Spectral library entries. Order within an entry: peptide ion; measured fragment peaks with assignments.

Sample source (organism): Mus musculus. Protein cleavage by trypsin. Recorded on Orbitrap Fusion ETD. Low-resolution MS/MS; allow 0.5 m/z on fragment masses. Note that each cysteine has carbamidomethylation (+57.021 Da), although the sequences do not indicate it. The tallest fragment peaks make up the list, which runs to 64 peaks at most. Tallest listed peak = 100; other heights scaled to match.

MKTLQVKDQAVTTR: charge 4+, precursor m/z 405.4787
276.1 [6] [y2]
359.3 [7]
363.8 [6]
364.9 [5]
366.9 [6]
370.0 [6]
372.7 [17]
375.1 [10]
376.3 [14]
377.2 [73] [y3]
378.2 [19] [y3 M+1]
379.2 [5]
381.9 [20]
382.6 [6]
383.3 [10]
384.1 [4]
384.9 [6]
386.1 [4]
387.4 [12]
388.2 [13]
389.2 [14]
390.4 [11]
391.4 [6]
392.5 [7]
393.3 [20]
394.1 [39]
396.4 [25]
397.1 [27]
397.8 [7]
399.1 [14]
414.3 [6]
443.2 [5]
448.2 [5]
449.2 [4]
472.4 [4]
476.2 [13] [y4]
477.2 [5] [y4 M+1]
478.2 [10]
485.6 [7]
486.4 [15]
490.8 [11]
493.1 [10]
494.2 [4]
496.7 [27]
497.7 [5]
500.2 [8]
507.5 [7]
509.3 [5]
516.3 [5]
536.6 [6]
537.4 [7]
542.1 [9]
542.9 [9]
550.4 [6]
551.4 [6]
563.6 [7]
564.3 [6]
565.1 [4]
568.3 [4]
571.6 [5]
572.5 [100] [b10++]
573.3 [30]
584.3 [5]
622.0 [5]
Assignment confidence: 95%

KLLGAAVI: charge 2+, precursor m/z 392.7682
132.1 [12] [y1]
171.0 [2]
231.1 [5] [y2]
242.1 [1]
261.2 [2]
272.2 [2]
299.1 [2]
302.1 [7] [y3]
303.2 [2]
310.8 [1]
313.3 [5]
327.4 [16] [b7++ or a3]
354.2 [3]
355.2 [6] [b3]
356.3 [2] [b3 M+1]
369.6 [2]
370.3 [1]
371.4 [1]
375.0 [2]
376.3 [1]
377.4 [2]
378.4 [1]
379.4 [2]
380.5 [3]
381.5 [1]
382.4 [1]
383.9 [16] [parent-H2O++]
384.9 [3]
386.2 [1]
412.3 [2]
430.1 [4] [y5]
431.1 [1] [y5 M+1]
454.4 [4]
470.3 [2]
471.4 [1]
472.3 [2]
478.8 [1]
481.3 [1]
482.5 [2]
483.3 [15] [b5]
484.3 [6] [b5 M+1]
503.5 [2]
504.3 [2]
521.3 [2]
522.4 [1]
525.4 [1]
540.1 [1]
543.3 [3] [y6]
544.3 [2]
554.3 [17] [b6]
555.3 [6] [b6 M+1]
557.3 [2]
559.3 [1]
569.3 [2]
570.4 [1]
572.5 [1]
585.3 [2]
591.9 [2]
652.6 [4]
653.4 [100] [b7]
654.4 [53] [b7 M+1]
655.4 [3]
656.3 [2]
657.3 [1]
Assignment confidence: 99%